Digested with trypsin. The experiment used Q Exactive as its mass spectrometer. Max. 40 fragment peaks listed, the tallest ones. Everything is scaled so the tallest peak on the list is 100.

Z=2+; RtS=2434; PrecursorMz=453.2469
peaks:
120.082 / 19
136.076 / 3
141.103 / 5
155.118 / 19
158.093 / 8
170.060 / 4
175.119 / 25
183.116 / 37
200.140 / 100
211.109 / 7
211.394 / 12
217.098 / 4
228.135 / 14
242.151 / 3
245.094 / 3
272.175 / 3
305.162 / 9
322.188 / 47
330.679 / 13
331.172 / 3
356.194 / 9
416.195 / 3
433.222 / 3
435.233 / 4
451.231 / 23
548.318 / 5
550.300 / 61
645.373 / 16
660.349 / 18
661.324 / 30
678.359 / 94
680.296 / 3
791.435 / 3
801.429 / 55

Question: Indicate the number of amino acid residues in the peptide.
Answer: 7 residues long.

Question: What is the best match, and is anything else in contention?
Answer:
* NLQVEFR (prob. 0.99)

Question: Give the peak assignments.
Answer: imm(F) (120.082) | y1-NH3 (158.093) | y1 (175.119) | a2 (200.140) | b2-NH3 (211.109) | b2 (228.135) | internal LQ (242.151) | y2-NH3 (305.162) | y2 (322.188) | y5-H2O++ (330.679) | y5-NH3++ (331.172) | b3 (356.194) | y3-H2O (433.222) | y3 (451.231) | y4 (550.300) | y5-H2O (660.349) | y5 (678.359) | y6 (791.435)

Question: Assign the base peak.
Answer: The annotation at m/z 200.140 is a2, which stands for the first 2 residues (NL), charge 1+, minus CO.